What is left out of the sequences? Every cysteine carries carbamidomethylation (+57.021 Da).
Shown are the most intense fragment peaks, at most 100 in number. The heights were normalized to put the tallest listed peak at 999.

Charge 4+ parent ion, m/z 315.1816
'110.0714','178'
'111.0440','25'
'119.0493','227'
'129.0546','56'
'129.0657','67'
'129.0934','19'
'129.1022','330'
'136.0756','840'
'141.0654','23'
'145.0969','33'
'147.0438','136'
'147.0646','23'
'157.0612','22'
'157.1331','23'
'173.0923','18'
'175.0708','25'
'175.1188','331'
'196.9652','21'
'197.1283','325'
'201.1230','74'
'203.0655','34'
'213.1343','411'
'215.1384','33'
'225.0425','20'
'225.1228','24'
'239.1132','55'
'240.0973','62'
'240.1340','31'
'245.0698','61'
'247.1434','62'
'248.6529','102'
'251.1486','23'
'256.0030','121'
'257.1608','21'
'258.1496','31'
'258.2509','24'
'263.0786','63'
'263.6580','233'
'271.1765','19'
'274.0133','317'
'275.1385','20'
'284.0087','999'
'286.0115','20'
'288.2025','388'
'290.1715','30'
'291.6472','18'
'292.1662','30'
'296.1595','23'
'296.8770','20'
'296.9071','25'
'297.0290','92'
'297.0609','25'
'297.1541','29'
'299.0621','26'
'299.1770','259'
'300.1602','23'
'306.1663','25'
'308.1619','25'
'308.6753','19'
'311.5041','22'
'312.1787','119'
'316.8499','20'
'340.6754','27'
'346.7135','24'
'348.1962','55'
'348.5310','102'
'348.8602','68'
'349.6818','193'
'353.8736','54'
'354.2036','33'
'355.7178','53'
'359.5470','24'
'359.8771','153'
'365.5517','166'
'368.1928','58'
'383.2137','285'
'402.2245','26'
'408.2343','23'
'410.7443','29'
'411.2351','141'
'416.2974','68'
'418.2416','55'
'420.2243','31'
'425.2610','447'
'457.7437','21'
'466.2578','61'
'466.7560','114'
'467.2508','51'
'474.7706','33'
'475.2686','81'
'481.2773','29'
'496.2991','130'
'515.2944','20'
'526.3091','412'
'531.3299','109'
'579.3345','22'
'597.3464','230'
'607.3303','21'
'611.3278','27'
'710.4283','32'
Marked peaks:
| m/z | ion |
|---|---|
| 110.07 | imm H |
| 136.08 | imm Y |
| 145.10 | internal AT-CO |
| 173.09 | internal AT |
| 175.12 | y1 |
| 213.13 | y3²⁺ |
| 239.11 | internal TH |
| 251.15 | internal HL |
| 257.16 | internal KQ |
| 263.66 | y4²⁺ |
| 271.18 | y2-NH3 |
| 275.14 | b2-NH3 |
| 288.20 | y2 |
| 290.17 | y5-H2O²⁺ |
| 292.17 | b2 |
| 299.18 | y5²⁺ |
| 346.71 | y6-H2O²⁺ |
| 355.72 | y6²⁺ |
| 365.55 | y9³⁺ |
| 408.23 | y3-NH3 |
| 410.74 | y7-H2O²⁺ |
| 411.24 | y7-NH3²⁺ |
| 420.22 | b3 |
| 425.26 | y3 |
| 474.77 | y8-H2O²⁺ |
| 475.27 | y8-NH3²⁺ |
| 526.31 | y4 |
| 579.33 | y5-H2O |
| 597.35 | y5 |
| 710.43 | y6 |
Potential peptides:
1. YKQQLATHLR, secure, 99%
Modifications: none
Formula: C56H92N18O15
Precursor error: -1.3 ppm
Intensity explained: 45%
Backbone bonds with an ion: 9 of 9
From protein: Zinc finger protein 212 (ZNF212, Q9UDV6)
Location: 327-336
Taxon: Homo sapiens
Observed mass: 1256.697 Da

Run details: Taxonomy: Homo sapiens. Proteins were digested with trypsin. Ions fragmented via HCD.